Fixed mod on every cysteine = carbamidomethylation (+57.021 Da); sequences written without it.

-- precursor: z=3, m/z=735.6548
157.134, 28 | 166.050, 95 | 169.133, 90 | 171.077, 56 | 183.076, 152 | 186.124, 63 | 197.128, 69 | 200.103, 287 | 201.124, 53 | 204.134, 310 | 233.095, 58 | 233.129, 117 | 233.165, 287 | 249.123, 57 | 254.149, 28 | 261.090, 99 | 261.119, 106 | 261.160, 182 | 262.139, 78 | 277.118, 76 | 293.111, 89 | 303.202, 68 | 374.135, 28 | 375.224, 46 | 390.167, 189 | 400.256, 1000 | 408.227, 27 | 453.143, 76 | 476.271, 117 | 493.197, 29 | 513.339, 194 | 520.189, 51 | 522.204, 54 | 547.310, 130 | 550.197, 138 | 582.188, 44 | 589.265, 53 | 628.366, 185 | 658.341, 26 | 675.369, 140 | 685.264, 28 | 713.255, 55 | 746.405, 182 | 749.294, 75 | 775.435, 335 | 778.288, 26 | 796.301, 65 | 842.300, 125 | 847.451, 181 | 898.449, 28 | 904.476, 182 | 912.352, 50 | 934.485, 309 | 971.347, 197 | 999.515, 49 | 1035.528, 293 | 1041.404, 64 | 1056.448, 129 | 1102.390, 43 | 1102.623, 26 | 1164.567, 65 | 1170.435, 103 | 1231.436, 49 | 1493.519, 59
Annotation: y2 +GK at 204.134; y3 +V at 303.202; y4 +P at 400.256; y5 +I at 513.339; y6 +D at 628.366; y7 +F at 775.435; y8 +E at 904.476; y9 +M at 1035.528; y10 +E at 1164.567; b2 +AQ at 200.103; b5 +PYE at 589.265; b6 +C at 749.294; b7 +Y at 912.352; b8 +E at 1041.404; b9 +E at 1170.435; y2-H2O at 186.124; b2-NH3 at 183.076; int PV-CO at 169.133; int PV at 197.128; int EM-CO at 233.095; int EF-CO at 249.123; int PVG at 254.149; int EM at 261.090; int EF at 277.118; int YE at 293.111; int PYE at 390.167; int YEC at 453.143; int PYEC at 550.197; int ECYE at 582.188; int PYECYE at 842.300
ID: AQPYECYEEMEFDIPVGK
Probability: 0.99
Close rivals: none in contention
Calculated monoisotopic mass: 2203.9442 Da | Precursor mass error: -0.7 ppm | Bond coverage: 13 of 17 | Order not fixed by the main ion series: A1-Q2, P3-E5, G17-K18
Probable co-eluting peptide: IFFETDSTDLTSTAQATLDK (3+, m/z 735.36): b2 at 261.160; y2 at 262.139; y3 at 375.224; b3 at 408.227; y4 at 476.271; y5 at 547.310; y6 at 675.369; y7 at 746.405; y8 at 847.451; y9 at 934.485; b9 at 1056.448

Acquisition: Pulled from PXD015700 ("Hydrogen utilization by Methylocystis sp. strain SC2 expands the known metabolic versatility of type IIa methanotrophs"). Sample from Methylocystis hydrogenophila. Experimental condition: strain: SC2; material: cells. Enzyme: trypsin. The data come from Q Exactive.